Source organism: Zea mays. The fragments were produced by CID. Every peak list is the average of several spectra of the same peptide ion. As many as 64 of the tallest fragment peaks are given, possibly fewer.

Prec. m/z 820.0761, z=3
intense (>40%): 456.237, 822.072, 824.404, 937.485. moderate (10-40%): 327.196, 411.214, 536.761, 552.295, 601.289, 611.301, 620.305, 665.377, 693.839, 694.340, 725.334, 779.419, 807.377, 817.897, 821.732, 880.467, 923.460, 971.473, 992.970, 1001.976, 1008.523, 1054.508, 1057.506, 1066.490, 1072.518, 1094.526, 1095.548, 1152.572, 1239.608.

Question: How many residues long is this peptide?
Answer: It contains 23 residues.

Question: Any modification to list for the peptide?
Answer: No modifications to list.

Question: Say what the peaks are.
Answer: y(4) 552.30, y(5) 665.38, y(6) 779.42, y(7) 880.47, y(8) 937.49, y(9) 1008.52, y(10) 1095.55, y(11) 1152.57, y(12) 1239.61, y(12)^2 620.31, y(13)^2 693.84, y(15)^2 817.90, y(19)^2 1001.98, y(20)^2 1066.49, b(3) 327.20, b(4) 456.24, b(7) 725.33, b(8) 824.40, b(9) 971.47, b(10) 1072.52, y(12)-18^2 611.30, y(19)-18^2 992.97, b(8)-17 807.38, b(10)-18 1054.51, y(13)^2+i 694.34

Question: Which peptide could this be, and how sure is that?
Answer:
#1 VNLEPDGVFTFSGSAGTNLYELK [very strong, 99%]

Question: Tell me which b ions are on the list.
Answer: b3, b4, b7, b8, b9 and b10.

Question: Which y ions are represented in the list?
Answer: y4, y5, y6, y7, y8, y9, y10, y11, y12, y13, y15, y19 and y20.